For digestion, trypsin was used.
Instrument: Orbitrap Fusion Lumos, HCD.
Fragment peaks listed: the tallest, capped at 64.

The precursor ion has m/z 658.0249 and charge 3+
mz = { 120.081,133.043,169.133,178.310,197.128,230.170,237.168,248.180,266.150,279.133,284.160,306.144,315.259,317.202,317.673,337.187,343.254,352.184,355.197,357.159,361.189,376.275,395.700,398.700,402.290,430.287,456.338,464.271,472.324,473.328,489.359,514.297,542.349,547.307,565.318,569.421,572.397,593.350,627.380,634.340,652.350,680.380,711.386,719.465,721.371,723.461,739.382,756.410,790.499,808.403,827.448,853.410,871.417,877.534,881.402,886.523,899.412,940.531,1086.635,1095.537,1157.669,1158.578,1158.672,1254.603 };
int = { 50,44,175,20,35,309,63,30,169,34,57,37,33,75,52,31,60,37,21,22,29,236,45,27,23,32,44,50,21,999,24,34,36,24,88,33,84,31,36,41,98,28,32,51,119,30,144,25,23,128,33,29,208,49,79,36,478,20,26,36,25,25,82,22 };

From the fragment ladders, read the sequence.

With a charge of 3+, the precursor at m/z 658.0249 amounts to 1971.053 Da as a neutral molecule.

y ions: C-terminus first, starting mass water plus a proton (19.018):
y1 376.275: +357.257 = K(+229.16)
y2 473.328: +97.053 = P
y3 572.397: +99.069 = V
y4 719.465: +147.068 = F
y5 790.499: +71.034 = A
y6 877.534: +87.035 = S
Final y -> MH+: 1094.53 = a stretch of undetermined residues

b series, N-terminal end first, starting from the mass of a proton (1.007):
b1 317.202: +316.195 = S with the terminal +229.16
b2 464.271: +147.069 = F
b3 565.318: +101.047 = T
b4 652.350: +87.032 = S
b5 739.382: +87.032 = S
b6 899.412: +160.030 = C(+57.02)
b8 1095.537: +196.125 = maybe P + V; order not shown

Sequence with mass gaps: [TMT6plex]-SFTSSC[Carbamidomethyl]<196.125>SAFVPK[TMT6plex].

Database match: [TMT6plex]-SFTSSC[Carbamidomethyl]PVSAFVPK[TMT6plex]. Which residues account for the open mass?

PV weighs 196.121, for the gap of 196.125.
Whole peptide: calculated 1971.054 Da, measured 1971.053.

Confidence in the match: almost certain, 99%
Interpreted peaks: 120.081 is Imm-F, 133.043 is Imm-C(cam), 169.133 is int(PV-CO), 197.128 is int(PV), 230.170 is intact tag, 237.168 is y2(2+), 266.150 is int(PVS-H2O), 284.160 is int(PVS), 306.144 is int(SAF), 317.202 is b1, 355.197 is int(PVSA), 357.159 is int(C[Carbamidomethyl]PV), 376.275 is y1, 464.271 is b2, 473.328 is y2, 547.307 is b3-H2O, 565.318 is b3, 572.397 is y3, 634.340 is b4-H2O, 652.350 is b4, 711.386 is a5, 719.465 is y4, 721.371 is b5-H2O, 739.382 is b5, 790.499 is y5, 871.417 is a6, 877.534 is y6, 881.402 is b6-H2O, 899.412 is b6, 1095.537 is b8
Another precursor seems to contribute: [TMT6plex]-SLYSFIK[TMT6plex] (2+, m/z 658.40): 430.287 is b2, 489.359 is y2, 593.350 is b3, 680.380 is b4, 723.461 is y4, 827.448 is b5, 886.523 is y5, 940.531 is b6